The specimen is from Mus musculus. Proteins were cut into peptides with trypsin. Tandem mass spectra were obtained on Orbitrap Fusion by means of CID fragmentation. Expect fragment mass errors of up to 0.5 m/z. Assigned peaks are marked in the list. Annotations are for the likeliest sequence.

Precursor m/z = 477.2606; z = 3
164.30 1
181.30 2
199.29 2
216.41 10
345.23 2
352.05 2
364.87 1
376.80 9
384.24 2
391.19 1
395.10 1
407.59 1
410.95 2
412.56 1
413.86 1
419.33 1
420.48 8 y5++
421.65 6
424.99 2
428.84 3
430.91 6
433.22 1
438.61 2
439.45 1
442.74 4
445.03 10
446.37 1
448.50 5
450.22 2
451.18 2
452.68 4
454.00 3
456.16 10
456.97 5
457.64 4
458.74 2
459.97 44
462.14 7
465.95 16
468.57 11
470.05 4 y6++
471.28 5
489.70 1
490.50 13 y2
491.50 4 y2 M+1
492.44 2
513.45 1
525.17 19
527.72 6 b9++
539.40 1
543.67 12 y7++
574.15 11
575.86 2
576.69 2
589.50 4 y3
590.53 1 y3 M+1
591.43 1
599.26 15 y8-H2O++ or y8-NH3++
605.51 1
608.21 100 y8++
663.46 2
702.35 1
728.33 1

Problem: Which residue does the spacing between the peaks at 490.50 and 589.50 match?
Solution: Subtraction gives 99.00, which matches the residue mass of valine (V) (99.07).

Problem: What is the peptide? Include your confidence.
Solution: SQEM(+15.99)VHLVNK(+229.16), probability 99%

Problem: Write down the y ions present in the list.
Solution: y2, y3, y5, y6, y7 and y8.

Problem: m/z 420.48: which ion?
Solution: The m/z 420.48 peak is y5++, meaning the last 5 residues (HLVNK), charge 2+.